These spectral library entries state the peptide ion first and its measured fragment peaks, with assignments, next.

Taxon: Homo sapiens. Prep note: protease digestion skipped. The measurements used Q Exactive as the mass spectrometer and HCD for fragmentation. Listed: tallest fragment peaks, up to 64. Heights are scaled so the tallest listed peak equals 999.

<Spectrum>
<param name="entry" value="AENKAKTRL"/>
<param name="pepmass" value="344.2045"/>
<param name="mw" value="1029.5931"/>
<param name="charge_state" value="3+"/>
<peak_list>
  <pt MZ="72.082" I="626"/>
  <pt MZ="74.061" I="178" ion="imm T"/>
  <pt MZ="84.045" I="278" ion="imm E-H2O"/>
  <pt MZ="84.081" I="811" ion="imm K-NH3"/>
  <pt MZ="86.097" I="849" ion="imm L/I"/>
  <pt MZ="88.040" I="96"/>
  <pt MZ="90.056" I="199"/>
  <pt MZ="102.055" I="427" ion="imm E"/>
  <pt MZ="104.071" I="255"/>
  <pt MZ="110.072" I="327"/>
  <pt MZ="112.087" I="71" ion="imm R-NH3"/>
  <pt MZ="115.087" I="77"/>
  <pt MZ="116.071" I="418"/>
  <pt MZ="118.086" I="153"/>
  <pt MZ="122.081" I="267"/>
  <pt MZ="129.055" I="84"/>
  <pt MZ="129.102" I="999"/>
  <pt MZ="132.102" I="109" ion="y1"/>
  <pt MZ="134.081" I="403"/>
  <pt MZ="155.082" I="288"/>
  <pt MZ="159.076" I="98"/>
  <pt MZ="173.092" I="870" ion="a2"/>
  <pt MZ="185.166" I="70"/>
  <pt MZ="189.087" I="141"/>
  <pt MZ="201.087" I="359" ion="b2"/>
  <pt MZ="201.123" I="101"/>
  <pt MZ="209.091" I="93"/>
  <pt MZ="226.118" I="132"/>
  <pt MZ="227.102" I="90"/>
  <pt MZ="229.118" I="150"/>
  <pt MZ="240.134" I="72"/>
  <pt MZ="275.124" I="82"/>
  <pt MZ="280.843" I="90"/>
  <pt MZ="300.050" I="138"/>
  <pt MZ="300.180" I="112"/>
  <pt MZ="304.523" I="217"/>
  <pt MZ="305.194" I="131"/>
  <pt MZ="306.511" I="116"/>
  <pt MZ="309.640" I="76"/>
  <pt MZ="332.199" I="203"/>
  <pt MZ="337.874" I="314"/>
  <pt MZ="338.203" I="240" ion="precursor-H2O(3+)"/>
  <pt MZ="338.955" I="92"/>
  <pt MZ="358.742" I="82" ion="y6(2+)"/>
  <pt MZ="359.223" I="98"/>
  <pt MZ="389.252" I="263" ion="y3"/>
  <pt MZ="399.242" I="79"/>
  <pt MZ="407.253" I="203" ion="y7-NH3(2+)"/>
  <pt MZ="407.760" I="181"/>
  <pt MZ="414.739" I="147"/>
  <pt MZ="415.235" I="101"/>
  <pt MZ="415.764" I="840" ion="y7(2+)"/>
  <pt MZ="423.743" I="76"/>
  <pt MZ="434.758" I="94"/>
  <pt MZ="451.242" I="129"/>
  <pt MZ="457.287" I="78" ion="internal-AKTR"/>
  <pt MZ="462.768" I="157"/>
  <pt MZ="463.277" I="126"/>
  <pt MZ="470.281" I="113"/>
  <pt MZ="471.282" I="800" ion="y8-H2O(2+)"/>
  <pt MZ="480.287" I="721" ion="y8(2+)"/>
  <pt MZ="517.347" I="191" ion="y4"/>
  <pt MZ="552.402" I="106"/>
  <pt MZ="588.385" I="433" ion="y5"/>
</peak_list>
</Spectrum>
Confidence: high, 99%

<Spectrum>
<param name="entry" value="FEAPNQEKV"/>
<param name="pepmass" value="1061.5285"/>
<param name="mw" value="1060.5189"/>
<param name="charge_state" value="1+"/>
<peak_list>
  <pt MZ="79.376" I="42"/>
  <pt MZ="87.269" I="33"/>
  <pt MZ="97.071" I="20"/>
  <pt MZ="117.940" I="69"/>
  <pt MZ="117.949" I="165"/>
  <pt MZ="118.061" I="27"/>
  <pt MZ="120.081" I="42" ion="imm F"/>
  <pt MZ="129.102" I="51"/>
  <pt MZ="147.101" I="65"/>
  <pt MZ="212.103" I="81" ion="internal-PN"/>
  <pt MZ="219.086" I="22"/>
  <pt MZ="229.130" I="54"/>
  <pt MZ="246.182" I="37" ion="y2"/>
  <pt MZ="258.107" I="25" ion="internal-QE"/>
  <pt MZ="265.375" I="22"/>
  <pt MZ="277.118" I="31" ion="b2"/>
  <pt MZ="291.142" I="21"/>
  <pt MZ="340.161" I="228" ion="internal-PNQ"/>
  <pt MZ="348.155" I="46" ion="b3"/>
  <pt MZ="368.191" I="21" ion="internal-QEK-H2O"/>
  <pt MZ="386.203" I="30" ion="internal-QEK"/>
  <pt MZ="400.145" I="22"/>
  <pt MZ="411.199" I="58" ion="internal-APNQ"/>
  <pt MZ="441.210" I="30"/>
  <pt MZ="452.178" I="64"/>
  <pt MZ="469.204" I="328" ion="internal-PNQE"/>
  <pt MZ="485.270" I="39" ion="y4-H2O"/>
  <pt MZ="486.257" I="64" ion="y4-NH3"/>
  <pt MZ="503.283" I="89" ion="y4"/>
  <pt MZ="523.216" I="30"/>
  <pt MZ="527.284" I="87"/>
  <pt MZ="528.285" I="96"/>
  <pt MZ="540.241" I="154"/>
  <pt MZ="559.248" I="35" ion="b5"/>
  <pt MZ="576.282" I="46"/>
  <pt MZ="580.274" I="90"/>
  <pt MZ="597.299" I="282" ion="internal-PNQEK"/>
  <pt MZ="615.308" I="21"/>
  <pt MZ="616.271" I="34"/>
  <pt MZ="617.330" I="56" ion="y5"/>
  <pt MZ="651.309" I="38"/>
  <pt MZ="668.335" I="144"/>
  <pt MZ="670.281" I="60" ion="b6-NH3"/>
  <pt MZ="680.321" I="26"/>
  <pt MZ="687.308" I="166" ion="b6"/>
  <pt MZ="696.365" I="40" ion="y6-H2O"/>
  <pt MZ="697.351" I="117" ion="y6-NH3"/>
  <pt MZ="714.377" I="999" ion="y6"/>
  <pt MZ="767.408" I="50" ion="y7-H2O"/>
  <pt MZ="768.387" I="64" ion="y7-NH3"/>
  <pt MZ="785.414" I="717" ion="y7"/>
  <pt MZ="788.354" I="44" ion="a7"/>
  <pt MZ="798.342" I="43" ion="b7-H2O"/>
  <pt MZ="799.326" I="109" ion="b7-NH3"/>
  <pt MZ="816.351" I="296" ion="b7"/>
  <pt MZ="914.461" I="35" ion="y8"/>
  <pt MZ="927.424" I="33" ion="b8-NH3"/>
  <pt MZ="944.450" I="116" ion="b8"/>
  <pt MZ="962.459" I="65"/>
  <pt MZ="1015.520" I="23"/>
  <pt MZ="1025.506" I="34"/>
  <pt MZ="1026.484" I="41"/>
  <pt MZ="1043.517" I="130" ion="precursor-H2O"/>
  <pt MZ="1044.504" I="187" ion="precursor-NH3"/>
</peak_list>
</Spectrum>
Confidence: high, 99%

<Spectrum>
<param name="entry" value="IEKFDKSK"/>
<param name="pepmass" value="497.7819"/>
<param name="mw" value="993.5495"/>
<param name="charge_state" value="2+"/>
<peak_list>
  <pt MZ="69.071" I="15"/>
  <pt MZ="70.066" I="124"/>
  <pt MZ="72.082" I="63"/>
  <pt MZ="74.061" I="89"/>
  <pt MZ="84.045" I="75" ion="imm E-H2O"/>
  <pt MZ="84.081" I="203" ion="imm K-NH3"/>
  <pt MZ="86.097" I="397" ion="imm L/I"/>
  <pt MZ="90.056" I="75"/>
  <pt MZ="102.055" I="62" ion="imm E"/>
  <pt MZ="104.071" I="120"/>
  <pt MZ="110.072" I="156"/>
  <pt MZ="115.087" I="16"/>
  <pt MZ="116.071" I="79"/>
  <pt MZ="120.081" I="20" ion="imm F"/>
  <pt MZ="122.081" I="162"/>
  <pt MZ="129.102" I="399" ion="y1-H2O"/>
  <pt MZ="132.102" I="84"/>
  <pt MZ="134.081" I="161"/>
  <pt MZ="136.076" I="54"/>
  <pt MZ="147.113" I="18" ion="y1"/>
  <pt MZ="159.077" I="20"/>
  <pt MZ="166.053" I="40"/>
  <pt MZ="187.072" I="23"/>
  <pt MZ="187.108" I="77"/>
  <pt MZ="189.087" I="57"/>
  <pt MZ="197.128" I="18"/>
  <pt MZ="215.140" I="150" ion="a2"/>
  <pt MZ="217.082" I="58"/>
  <pt MZ="233.151" I="40"/>
  <pt MZ="234.146" I="47" ion="y2"/>
  <pt MZ="240.135" I="50"/>
  <pt MZ="243.134" I="116" ion="b2"/>
  <pt MZ="284.161" I="63"/>
  <pt MZ="327.160" I="63"/>
  <pt MZ="362.239" I="38" ion="y3"/>
  <pt MZ="376.718" I="99" ion="y6(2+)"/>
  <pt MZ="398.204" I="49"/>
  <pt MZ="404.173" I="43"/>
  <pt MZ="410.900" I="17"/>
  <pt MZ="423.213" I="47"/>
  <pt MZ="425.934" I="45"/>
  <pt MZ="426.925" I="21"/>
  <pt MZ="430.705" I="67"/>
  <pt MZ="432.238" I="89" ion="y7-H2O(2+)"/>
  <pt MZ="432.734" I="18"/>
  <pt MZ="439.710" I="999"/>
  <pt MZ="441.240" I="59" ion="y7(2+)"/>
  <pt MZ="453.708" I="60"/>
  <pt MZ="462.237" I="18"/>
  <pt MZ="469.840" I="15"/>
  <pt MZ="477.266" I="19" ion="y4"/>
  <pt MZ="478.844" I="20"/>
  <pt MZ="479.830" I="16"/>
  <pt MZ="488.782" I="75"/>
  <pt MZ="489.276" I="17"/>
  <pt MZ="552.255" I="51"/>
  <pt MZ="606.327" I="17" ion="y5-H2O"/>
  <pt MZ="624.334" I="117" ion="y5"/>
  <pt MZ="633.322" I="22" ion="b5"/>
  <pt MZ="734.421" I="38" ion="y6-H2O"/>
  <pt MZ="752.430" I="197" ion="y6"/>
  <pt MZ="878.418" I="23"/>
  <pt MZ="881.473" I="81" ion="y7"/>
  <pt MZ="906.405" I="39"/>
</peak_list>
</Spectrum>
Confidence: high, 99%

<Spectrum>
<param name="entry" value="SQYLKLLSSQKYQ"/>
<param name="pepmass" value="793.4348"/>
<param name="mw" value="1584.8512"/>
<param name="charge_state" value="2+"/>
<peak_list>
  <pt MZ="113.060" I="101"/>
  <pt MZ="122.081" I="134"/>
  <pt MZ="129.055" I="76"/>
  <pt MZ="129.091" I="73"/>
  <pt MZ="129.102" I="547"/>
  <pt MZ="131.070" I="273"/>
  <pt MZ="132.102" I="88"/>
  <pt MZ="136.076" I="169" ion="imm Y"/>
  <pt MZ="147.077" I="156" ion="y1"/>
  <pt MZ="147.102" I="999"/>
  <pt MZ="149.081" I="223"/>
  <pt MZ="158.081" I="80"/>
  <pt MZ="183.065" I="69"/>
  <pt MZ="185.117" I="89"/>
  <pt MZ="187.096" I="78"/>
  <pt MZ="203.127" I="176"/>
  <pt MZ="205.107" I="92"/>
  <pt MZ="216.098" I="473" ion="b2"/>
  <pt MZ="221.138" I="149"/>
  <pt MZ="231.171" I="84"/>
  <pt MZ="240.134" I="69"/>
  <pt MZ="310.141" I="314" ion="y2"/>
  <pt MZ="310.176" I="68"/>
  <pt MZ="348.687" I="104"/>
  <pt MZ="379.161" I="471" ion="b3"/>
  <pt MZ="405.229" I="180"/>
  <pt MZ="438.234" I="117" ion="y3"/>
  <pt MZ="454.764" I="232"/>
  <pt MZ="492.245" I="178" ion="b4"/>
  <pt MZ="520.312" I="719"/>
  <pt MZ="575.846" I="133"/>
  <pt MZ="653.322" I="98" ion="y5"/>
  <pt MZ="657.372" I="93"/>
  <pt MZ="685.889" I="66" ion="y11(2+)"/>
  <pt MZ="696.366" I="104"/>
  <pt MZ="706.399" I="115"/>
  <pt MZ="707.387" I="71"/>
  <pt MZ="711.392" I="105" ion="b12-H2O(2+)"/>
  <pt MZ="720.400" I="211" ion="b12(2+)"/>
  <pt MZ="733.424" I="198" ion="b6"/>
  <pt MZ="740.356" I="243" ion="y6"/>
  <pt MZ="775.448" I="64"/>
  <pt MZ="784.423" I="69" ion="precursor-H2O(2+)"/>
  <pt MZ="784.922" I="129" ion="precursor-NH3(2+)"/>
  <pt MZ="785.412" I="103"/>
  <pt MZ="809.449" I="86"/>
  <pt MZ="820.460" I="70"/>
  <pt MZ="846.508" I="216" ion="b7"/>
  <pt MZ="853.441" I="200" ion="y7"/>
  <pt MZ="924.484" I="271"/>
  <pt MZ="933.541" I="94" ion="b8"/>
  <pt MZ="966.528" I="226" ion="y8"/>
  <pt MZ="999.524" I="131"/>
  <pt MZ="1021.534" I="74"/>
  <pt MZ="1039.618" I="253"/>
  <pt MZ="1041.646" I="79"/>
  <pt MZ="1061.642" I="67"/>
  <pt MZ="1074.609" I="176"/>
  <pt MZ="1094.620" I="164" ion="y9"/>
  <pt MZ="1148.635" I="132" ion="b10"/>
  <pt MZ="1207.707" I="97" ion="y10"/>
  <pt MZ="1276.711" I="146"/>
  <pt MZ="1277.696" I="88"/>
  <pt MZ="1370.762" I="73" ion="y11"/>
</peak_list>
</Spectrum>
Confidence: high, 99%

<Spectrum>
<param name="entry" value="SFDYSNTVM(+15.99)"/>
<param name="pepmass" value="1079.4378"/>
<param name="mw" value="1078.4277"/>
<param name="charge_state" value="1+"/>
<peak_list>
  <pt MZ="84.081" I="173"/>
  <pt MZ="86.097" I="133"/>
  <pt MZ="122.082" I="169"/>
  <pt MZ="129.102" I="256"/>
  <pt MZ="136.076" I="312" ion="imm Y"/>
  <pt MZ="147.102" I="999"/>
  <pt MZ="166.053" I="866" ion="y1"/>
  <pt MZ="183.065" I="198"/>
  <pt MZ="216.098" I="290" ion="internal-NT"/>
  <pt MZ="219.086" I="181"/>
  <pt MZ="235.108" I="140" ion="b2"/>
  <pt MZ="251.102" I="217" ion="internal-YS"/>
  <pt MZ="255.122" I="237"/>
  <pt MZ="265.121" I="766" ion="y2"/>
  <pt MZ="285.120" I="260" ion="internal-SNT-H2O"/>
  <pt MZ="291.144" I="221"/>
  <pt MZ="297.156" I="244" ion="internal-NTV-H2O"/>
  <pt MZ="303.130" I="297" ion="internal-SNT"/>
  <pt MZ="315.166" I="223" ion="internal-NTV"/>
  <pt MZ="347.172" I="162"/>
  <pt MZ="348.159" I="175" ion="y3-H2O"/>
  <pt MZ="350.134" I="897" ion="b3"/>
  <pt MZ="364.154" I="240"/>
  <pt MZ="365.150" I="190"/>
  <pt MZ="366.174" I="329"/>
  <pt MZ="384.188" I="462"/>
  <pt MZ="385.168" I="151"/>
  <pt MZ="402.199" I="254" ion="internal-SNTV"/>
  <pt MZ="448.183" I="197"/>
  <pt MZ="462.210" I="175"/>
  <pt MZ="463.186" I="189" ion="y4-NH3"/>
  <pt MZ="466.195" I="142" ion="internal-YSNT"/>
  <pt MZ="480.216" I="365" ion="y4"/>
  <pt MZ="485.201" I="216" ion="a4"/>
  <pt MZ="495.189" I="163" ion="b4-H2O"/>
  <pt MZ="513.198" I="292" ion="b4"/>
  <pt MZ="547.255" I="238"/>
  <pt MZ="549.234" I="166" ion="y5-H2O"/>
  <pt MZ="550.218" I="252" ion="y5-NH3"/>
  <pt MZ="563.214" I="147"/>
  <pt MZ="567.243" I="332" ion="y5"/>
  <pt MZ="581.217" I="193"/>
  <pt MZ="582.219" I="287" ion="b5-H2O"/>
  <pt MZ="600.226" I="271" ion="b5"/>
  <pt MZ="651.344" I="229"/>
  <pt MZ="662.277" I="145"/>
  <pt MZ="696.260" I="150" ion="b6-H2O"/>
  <pt MZ="755.392" I="834"/>
  <pt MZ="779.298" I="485"/>
  <pt MZ="780.285" I="386"/>
  <pt MZ="797.309" I="745" ion="b7-H2O"/>
  <pt MZ="798.299" I="376" ion="b7-NH3"/>
  <pt MZ="815.319" I="594" ion="b7"/>
  <pt MZ="851.348" I="150"/>
  <pt MZ="869.367" I="294"/>
  <pt MZ="878.365" I="228"/>
  <pt MZ="879.354" I="244"/>
  <pt MZ="891.472" I="166"/>
  <pt MZ="896.373" I="403" ion="b8-H2O"/>
  <pt MZ="897.366" I="418" ion="b8-NH3"/>
  <pt MZ="914.389" I="203" ion="b8"/>
  <pt MZ="1014.490" I="253"/>
  <pt MZ="1015.528" I="159"/>
  <pt MZ="1087.502" I="135"/>
</peak_list>
</Spectrum>
Confidence: high, 99%